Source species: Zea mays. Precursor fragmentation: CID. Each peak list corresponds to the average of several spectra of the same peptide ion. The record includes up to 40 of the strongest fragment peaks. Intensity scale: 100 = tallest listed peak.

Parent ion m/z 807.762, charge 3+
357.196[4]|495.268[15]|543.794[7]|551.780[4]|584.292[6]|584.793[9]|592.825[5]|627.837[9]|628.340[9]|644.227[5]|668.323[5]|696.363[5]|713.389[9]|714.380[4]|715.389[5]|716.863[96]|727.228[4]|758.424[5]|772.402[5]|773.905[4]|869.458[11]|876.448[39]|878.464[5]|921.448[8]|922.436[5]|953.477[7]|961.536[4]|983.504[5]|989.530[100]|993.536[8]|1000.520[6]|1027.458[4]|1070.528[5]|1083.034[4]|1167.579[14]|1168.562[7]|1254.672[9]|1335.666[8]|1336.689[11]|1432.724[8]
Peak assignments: b7(2+) at 357.196, b9(2+) at 495.268, b10(2+) at 543.794, y10(2+) at 584.292, b12(2+) at 627.837, b12(2+) 13C at 628.340, b7-NH3 at 696.363, b7 at 713.389, b7 13C at 714.380, y5 at 715.389, y13(2+) at 716.863, y6 at 772.402, y7 at 869.458, b8 at 876.448, a9 at 961.536, y8 at 983.504, b9 at 989.530, y9 at 1070.528, y10 at 1167.579, b12 at 1254.672, y12 at 1335.666, y12 13C at 1336.689, y13 at 1432.724
Sequence: REVAVGTYLPPAPSNPGFVFFR
Probability correct: 90%